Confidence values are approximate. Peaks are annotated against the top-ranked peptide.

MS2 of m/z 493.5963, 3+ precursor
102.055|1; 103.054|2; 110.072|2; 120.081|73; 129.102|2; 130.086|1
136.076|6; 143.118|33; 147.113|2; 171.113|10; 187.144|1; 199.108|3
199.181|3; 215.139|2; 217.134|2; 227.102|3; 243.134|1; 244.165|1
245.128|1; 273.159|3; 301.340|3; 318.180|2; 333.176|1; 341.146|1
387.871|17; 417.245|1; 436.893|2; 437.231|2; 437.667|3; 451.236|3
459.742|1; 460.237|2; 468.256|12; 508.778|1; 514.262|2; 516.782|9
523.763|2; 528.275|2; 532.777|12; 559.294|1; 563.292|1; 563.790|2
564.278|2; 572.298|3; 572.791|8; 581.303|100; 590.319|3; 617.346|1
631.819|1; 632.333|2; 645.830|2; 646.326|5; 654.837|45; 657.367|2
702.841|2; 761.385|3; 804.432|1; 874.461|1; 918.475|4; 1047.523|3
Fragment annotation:
y9 2+ 581.303
Imm-F 120.081
y10 2+ 654.837
a2 143.118
y9 3+ 387.871
y7 2+ 468.256
y8 2+ 532.777
b2 171.113
y9-NH3 2+ 572.791
y10-NH3 2+ 646.326
y7-NH3 918.475
int(PE-CO) 199.108
int(PE) 227.102
y8-NH3 1047.523
y9-H2O 2+ 572.298
y5-NH3 657.367
y10-H2O 2+ 645.830
y10 3+ isotope 437.231
y10 3+ 436.893
int(FP-CO) 217.134
b3 318.180
y6-NH3 804.432
y7-NH3 2+ 459.742
y3 417.245
int(PEN) 341.146
y2-H2O 243.134
int(FP) 245.128
Imm-E 102.055
Putative peptide: GLFPENFTRRLE
Estimated confidence: probable
Molecular formula: C67H103N19O19
Calculated mass: 1477.7678 Da
Precursor error: -0.5 ppm
Backbone bonds with an ion: 5 of 11
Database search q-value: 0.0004
Precursor neutral mass: 1477.767 Da
Order taken from the database: G1-L2, N6-R9, R10-E12

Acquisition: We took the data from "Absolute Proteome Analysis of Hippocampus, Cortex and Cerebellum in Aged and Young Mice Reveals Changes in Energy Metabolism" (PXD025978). Biological source: Mus musculus. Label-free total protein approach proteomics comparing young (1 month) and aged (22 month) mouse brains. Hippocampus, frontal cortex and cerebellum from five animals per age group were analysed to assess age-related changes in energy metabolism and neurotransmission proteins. Experimental condition: strain: C57BL/10J; extract: SDS lysate, MED FASP LysC and trypsin digest. The enzyme used for digestion was trypsin. Fragmentation: HCD; instrument: Q Exactive HF.